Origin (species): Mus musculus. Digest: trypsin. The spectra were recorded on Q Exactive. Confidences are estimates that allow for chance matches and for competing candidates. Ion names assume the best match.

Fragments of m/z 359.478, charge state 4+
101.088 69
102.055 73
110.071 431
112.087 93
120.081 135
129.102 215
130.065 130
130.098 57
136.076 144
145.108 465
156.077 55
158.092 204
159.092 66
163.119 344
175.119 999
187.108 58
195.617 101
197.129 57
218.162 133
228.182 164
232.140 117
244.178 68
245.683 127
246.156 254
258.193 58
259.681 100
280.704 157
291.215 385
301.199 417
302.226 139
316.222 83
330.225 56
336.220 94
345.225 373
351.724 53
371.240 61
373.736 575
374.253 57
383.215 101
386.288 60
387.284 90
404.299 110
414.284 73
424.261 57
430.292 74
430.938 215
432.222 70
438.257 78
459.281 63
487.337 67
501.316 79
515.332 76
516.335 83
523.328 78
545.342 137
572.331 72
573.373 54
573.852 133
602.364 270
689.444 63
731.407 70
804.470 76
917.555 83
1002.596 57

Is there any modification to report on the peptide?
Yes, specifically an iTRAQ 4-plex tag on the N-terminus, an iTRAQ 4-plex tag on K2 and an iTRAQ 4-plex tag on K7.

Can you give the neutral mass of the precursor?
By the relation M = (m/z − 1.00728) × 4, M is 1433.883 Da.

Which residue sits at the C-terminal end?
Arginine (R).

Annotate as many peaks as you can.
  102.055 Imm-E
  112.087 Imm-R-NH3
  145.108 tag ion
  158.092 y1-NH3
  175.119 y1
  218.162 a1
  246.156 b1
  259.681 b2++
  280.704 y3++
  316.222 b3++
  336.220 y4-H2O++
  345.225 y4++
  373.736 b4++
  430.292 y2-NH3
  438.257 b5++
  459.281 y6++
  501.316 internal K(itraq4)LD
  515.332 internal ELK(itraq4)
  689.444 y4
  804.470 y5
  917.555 y6

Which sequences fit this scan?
{"(itraq4)-TK(itraq4)LDELK(itraq4)R": 0.90}

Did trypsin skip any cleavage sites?
The sequence shows 2: after K2 and K7.

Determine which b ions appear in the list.
b1, b2, b3, b4 and b5.

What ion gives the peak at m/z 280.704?
m/z 280.704 represents y3++, namely the last 3 residues (LKR), charge 2+.

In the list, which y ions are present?
y1, y3, y4, y5 and y6.